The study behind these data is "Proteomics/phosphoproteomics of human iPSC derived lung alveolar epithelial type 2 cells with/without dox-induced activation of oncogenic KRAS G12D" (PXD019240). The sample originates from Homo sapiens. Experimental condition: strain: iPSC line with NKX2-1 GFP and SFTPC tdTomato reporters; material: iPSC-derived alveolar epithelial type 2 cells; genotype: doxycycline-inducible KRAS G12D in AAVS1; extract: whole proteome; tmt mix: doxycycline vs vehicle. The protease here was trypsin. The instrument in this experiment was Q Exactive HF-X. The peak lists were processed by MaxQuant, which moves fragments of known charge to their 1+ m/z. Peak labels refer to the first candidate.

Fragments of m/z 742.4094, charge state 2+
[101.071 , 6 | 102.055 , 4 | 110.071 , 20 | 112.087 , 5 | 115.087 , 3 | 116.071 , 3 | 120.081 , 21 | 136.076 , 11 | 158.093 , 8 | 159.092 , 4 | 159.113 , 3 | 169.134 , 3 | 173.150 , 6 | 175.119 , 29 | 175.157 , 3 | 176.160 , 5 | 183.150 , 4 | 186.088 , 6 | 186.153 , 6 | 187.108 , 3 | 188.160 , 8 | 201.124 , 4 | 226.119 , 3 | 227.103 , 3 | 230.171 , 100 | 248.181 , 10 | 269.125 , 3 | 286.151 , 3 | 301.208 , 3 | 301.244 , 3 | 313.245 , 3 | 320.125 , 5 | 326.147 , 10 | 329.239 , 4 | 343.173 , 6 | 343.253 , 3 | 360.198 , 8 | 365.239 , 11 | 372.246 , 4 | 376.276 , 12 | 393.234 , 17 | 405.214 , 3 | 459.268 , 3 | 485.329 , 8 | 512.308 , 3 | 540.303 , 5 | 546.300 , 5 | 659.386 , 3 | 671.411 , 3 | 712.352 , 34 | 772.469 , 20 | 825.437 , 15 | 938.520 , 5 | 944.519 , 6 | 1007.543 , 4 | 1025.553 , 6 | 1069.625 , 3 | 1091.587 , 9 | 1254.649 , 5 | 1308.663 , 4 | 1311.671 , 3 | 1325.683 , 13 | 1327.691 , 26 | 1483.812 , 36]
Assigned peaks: 175.12 [y1], 360.20 [y3], 459.27 [y4], 546.30 [y5], 659.39 [y6], 772.47 [y7], 944.52 [y9], 1091.59 [y10], 393.23 [b1], 540.30 [b2], 712.35 [b4], 825.44 [b5], 938.52 [b6], 1025.55 [b7], 158.09 [y1-NH3], 286.15 [y2-NH3], 343.17 [y3-NH3], 1007.54 [b7-H2O], 365.24 [a1], 512.31 [a2], 1483.81 [precursor], 320.13 [internal FGD], 101.07 [imm. Q], 112.09 [imm. R-NH3], 120.08 [imm. F], 136.08 [imm. Y], 230.17 [tag ion]
Interpretation: [TMT6plex]-YFGDIISVGQR (99%)
Elemental formula: C65[13C]4H107N16[15N]O19; Monoisotopic mass: 1482.8034 Da; Protein match: Isochorismatase domain-containing protein 1 (ISOC1, Q96CN7); Location: 132-142; Species: Homo sapiens